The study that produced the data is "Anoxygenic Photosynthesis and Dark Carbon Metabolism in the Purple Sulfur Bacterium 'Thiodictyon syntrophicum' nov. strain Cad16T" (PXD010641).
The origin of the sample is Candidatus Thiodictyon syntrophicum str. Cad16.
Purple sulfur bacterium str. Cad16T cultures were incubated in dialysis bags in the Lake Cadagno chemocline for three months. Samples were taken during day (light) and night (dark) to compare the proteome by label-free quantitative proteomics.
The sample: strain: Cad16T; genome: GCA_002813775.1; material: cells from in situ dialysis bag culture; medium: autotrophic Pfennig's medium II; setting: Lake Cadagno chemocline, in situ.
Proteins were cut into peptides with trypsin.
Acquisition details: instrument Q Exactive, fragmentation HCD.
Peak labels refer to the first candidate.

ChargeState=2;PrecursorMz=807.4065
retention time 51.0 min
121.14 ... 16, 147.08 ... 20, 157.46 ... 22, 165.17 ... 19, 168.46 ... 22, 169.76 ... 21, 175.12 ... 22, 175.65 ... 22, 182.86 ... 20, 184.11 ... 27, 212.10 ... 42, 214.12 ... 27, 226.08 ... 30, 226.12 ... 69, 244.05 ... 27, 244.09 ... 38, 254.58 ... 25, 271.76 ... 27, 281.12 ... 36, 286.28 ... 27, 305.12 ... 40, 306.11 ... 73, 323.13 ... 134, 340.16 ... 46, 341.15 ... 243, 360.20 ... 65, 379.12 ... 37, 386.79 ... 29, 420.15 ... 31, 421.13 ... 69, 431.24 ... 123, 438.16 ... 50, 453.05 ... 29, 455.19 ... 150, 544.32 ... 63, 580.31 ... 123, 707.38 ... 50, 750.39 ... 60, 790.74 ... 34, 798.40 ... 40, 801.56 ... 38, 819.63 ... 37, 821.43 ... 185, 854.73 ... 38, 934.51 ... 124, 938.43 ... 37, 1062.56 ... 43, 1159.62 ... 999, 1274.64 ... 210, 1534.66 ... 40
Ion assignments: 1159.62 -> y11, 341.15 -> int(PQD), 1274.64 -> y12, 821.43 -> y8, 455.19 -> b4, 323.13 -> b3-NH3, 934.51 -> y9, 431.24 -> y5, 580.31 -> y11 2+, 226.12 -> int(PQ), 360.20 -> y4, 544.32 -> y6, 750.39 -> y14 2+, 707.38 -> y7, 438.16 -> b4-NH3, 340.16 -> b3, 1062.56 -> y10, 212.10 -> b2, 798.40 -> parent-H2O 2+, 244.09 -> int(QD), 184.11 -> a2, 175.12 -> y1
Match: NPQDPQLNYLAGGAR
Estimated probability: 99%
Precursor error: +1.7 ppm | Intensity explained: 76% | Bonds covered: 12 of 14 | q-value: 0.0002 | Observed mass: 1612.798 Da | Residues whose order the peaks leave open: G12-A14